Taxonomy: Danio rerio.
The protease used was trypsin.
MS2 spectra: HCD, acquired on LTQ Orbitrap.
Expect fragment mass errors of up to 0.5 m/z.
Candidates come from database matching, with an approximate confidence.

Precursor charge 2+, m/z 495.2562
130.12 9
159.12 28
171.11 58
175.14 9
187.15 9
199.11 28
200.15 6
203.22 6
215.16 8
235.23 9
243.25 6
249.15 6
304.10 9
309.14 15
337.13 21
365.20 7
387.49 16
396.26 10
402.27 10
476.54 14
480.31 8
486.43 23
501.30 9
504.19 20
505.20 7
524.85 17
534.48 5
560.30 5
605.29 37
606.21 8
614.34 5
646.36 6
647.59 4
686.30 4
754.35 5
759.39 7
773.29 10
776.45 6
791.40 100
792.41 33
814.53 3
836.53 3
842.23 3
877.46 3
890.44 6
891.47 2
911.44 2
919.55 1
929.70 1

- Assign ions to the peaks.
  y1 +R (175.14) | y2 +E (304.10) | y4 +AE (504.19) | y5 +T (605.29) | y6 +W (791.40) | y6++ (396.26) | y7 +V (890.44) | b2 +VV (199.11) | b6 (686.30) | y6-H2O (773.29) | a2 (171.11) | precursor-H2O++ (486.43) | imm(W) (159.12) | y4 M+1 (505.20) | y5 M+1 (606.21) | y6 M+1 (792.41) | y7 M+1 (891.47)

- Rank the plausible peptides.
  - VVWTAEER | 99%

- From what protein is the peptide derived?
  Hemoglobin beta embryonic-3 (hbbe3, Q5BLF6), residues 2 to 9.

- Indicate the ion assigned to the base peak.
  m/z 791.40 is due to y6, that is, the last 6 residues (WTAEER), charge 1+.